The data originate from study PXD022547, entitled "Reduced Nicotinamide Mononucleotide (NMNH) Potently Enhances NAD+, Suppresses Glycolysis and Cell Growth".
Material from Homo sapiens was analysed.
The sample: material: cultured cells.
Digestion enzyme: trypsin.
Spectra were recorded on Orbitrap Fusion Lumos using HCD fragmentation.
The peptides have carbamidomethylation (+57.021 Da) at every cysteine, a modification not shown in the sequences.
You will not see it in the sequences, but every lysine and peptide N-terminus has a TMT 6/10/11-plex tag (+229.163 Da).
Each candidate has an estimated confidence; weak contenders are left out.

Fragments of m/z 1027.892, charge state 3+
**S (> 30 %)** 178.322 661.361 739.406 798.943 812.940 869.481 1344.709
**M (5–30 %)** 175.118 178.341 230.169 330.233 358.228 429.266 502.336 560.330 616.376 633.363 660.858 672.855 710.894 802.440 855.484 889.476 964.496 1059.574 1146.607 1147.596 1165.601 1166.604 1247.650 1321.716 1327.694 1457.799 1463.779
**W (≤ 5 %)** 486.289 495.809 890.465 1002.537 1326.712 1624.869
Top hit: QAGFKESDVGFIPTSGLSGENLITR (prob. 99%)
PTMs: only the fixed ones | Molecular formula: C131[13C]8H223N33[15N]2O43 | Explained intensity: 78% | Bond coverage: 18 of 24 | Protein: HBS1-like protein (HBS1L, Q9Y450) | Protein positions: 431-455 | Species: Homo sapiens | Observed mass: 3080.654 Da | Residues the ladder does not order: F4-K5, S7-D8, G16-L17, G19-E20, L22-T24
Fragment assignments:
  175.118 y1
  230.169 cleaved tag
  330.233 a1
  358.228 b1
  429.266 b2
  486.289 b3
  495.809 b5^2+
  502.336 y4
  560.330 b6^2+
  616.376 y5
  661.361 b8^2+
  672.855 y13^2+
  710.894 b9^2+
  739.406 b10^2+
  802.440 y7
  812.940 b11^2+
  869.481 b12^2+
  889.476 y8
  1059.574 y10
  1146.607 y11
  1247.650 y12
  1321.716 b8
  1326.712 y13-18
  1327.694 y13-17
  1344.709 y13
  1457.799 y14
  1624.869 b11